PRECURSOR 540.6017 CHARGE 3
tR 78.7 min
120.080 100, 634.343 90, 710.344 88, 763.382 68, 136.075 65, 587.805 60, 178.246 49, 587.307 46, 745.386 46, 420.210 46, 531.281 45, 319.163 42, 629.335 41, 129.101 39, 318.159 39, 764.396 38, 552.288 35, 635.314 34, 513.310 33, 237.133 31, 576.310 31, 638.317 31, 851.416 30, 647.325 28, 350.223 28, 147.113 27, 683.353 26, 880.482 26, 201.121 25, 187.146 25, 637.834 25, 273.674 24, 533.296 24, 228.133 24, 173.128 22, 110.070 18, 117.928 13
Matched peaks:
- y1 +K, 147.113
- y3 +GD, 319.163
- y4 +T, 420.210
- y5 +L, 533.296
- y6 +T, 634.343
- y7 +E, 763.382
- b2 +HV, 237.133
- b3 +L, 350.223
- b5 +SD, 552.288
- b7 +TG, 710.344
- y1-H2O, 129.101
- y7-H2O, 745.386
- b6-H2O, 635.314
- b6-H2O²⁺, 318.159
- H immonium, 110.070
- F immonium, 120.080
Possible identities: {"HVLSDTGFETLTGDK": "near certain"}
Modified residues: none | Calculated mass: 1618.7839 Da | Error: -0.4 ppm | Matched intensity: 52% | Cleavages seen: 10 of 14 | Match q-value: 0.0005 | Termini: one end was not made by the enzyme | Residues whose order the peaks leave open: H1-V2, S4-D5, T6-G7, G13-D14

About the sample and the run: Yeast (Saccharomyces cerevisiae) strains expressing HA-tagged Tom40 or a Tom40-18 variant were compared with a pdr5-deletion strain carrying the empty p426-ADH vector, four replicates each. The design likely probes proteins associated with the mitochondrial outer membrane translocase Tom40. Recorded for this sample: organism: Saccharomyces cerevisiae. The digestion used trypsin. Precursors were fragmented using HCD.